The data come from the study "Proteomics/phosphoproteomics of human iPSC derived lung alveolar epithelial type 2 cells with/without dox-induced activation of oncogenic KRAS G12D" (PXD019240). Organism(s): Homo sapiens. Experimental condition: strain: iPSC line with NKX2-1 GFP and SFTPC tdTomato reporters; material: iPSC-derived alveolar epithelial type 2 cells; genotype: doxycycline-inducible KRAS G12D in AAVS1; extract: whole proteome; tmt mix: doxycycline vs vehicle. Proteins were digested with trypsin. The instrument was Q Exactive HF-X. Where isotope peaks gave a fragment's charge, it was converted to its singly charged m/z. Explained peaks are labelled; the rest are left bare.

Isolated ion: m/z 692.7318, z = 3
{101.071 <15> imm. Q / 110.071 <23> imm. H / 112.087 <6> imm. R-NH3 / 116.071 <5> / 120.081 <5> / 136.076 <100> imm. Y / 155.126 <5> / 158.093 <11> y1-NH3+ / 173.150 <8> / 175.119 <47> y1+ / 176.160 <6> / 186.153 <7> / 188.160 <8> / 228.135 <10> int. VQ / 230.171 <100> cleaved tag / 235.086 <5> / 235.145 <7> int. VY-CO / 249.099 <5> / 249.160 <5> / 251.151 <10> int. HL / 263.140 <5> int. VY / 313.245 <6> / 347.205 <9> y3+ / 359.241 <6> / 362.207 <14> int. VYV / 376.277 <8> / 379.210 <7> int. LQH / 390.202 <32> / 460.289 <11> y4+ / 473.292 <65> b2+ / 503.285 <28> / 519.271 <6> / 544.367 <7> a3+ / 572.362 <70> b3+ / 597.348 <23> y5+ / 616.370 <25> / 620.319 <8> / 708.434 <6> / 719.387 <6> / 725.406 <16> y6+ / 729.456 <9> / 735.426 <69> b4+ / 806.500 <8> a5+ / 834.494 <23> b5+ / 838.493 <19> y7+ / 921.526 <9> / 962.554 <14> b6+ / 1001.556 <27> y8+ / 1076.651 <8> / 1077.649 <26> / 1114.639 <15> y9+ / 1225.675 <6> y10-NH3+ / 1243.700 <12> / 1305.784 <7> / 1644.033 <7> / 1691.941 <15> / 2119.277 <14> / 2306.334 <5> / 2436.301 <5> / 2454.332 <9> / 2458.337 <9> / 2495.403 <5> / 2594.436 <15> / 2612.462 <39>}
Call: K(tmt)DVYVQLYLQHLTAR
Assignment confidence: 98%
Elemental formula: C93[13C]4H155N24[15N]O25 | Monoisotopic mass: 2075.1730 Da | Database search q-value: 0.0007 | Order not shown by the fragments: K1-D2, T13-A14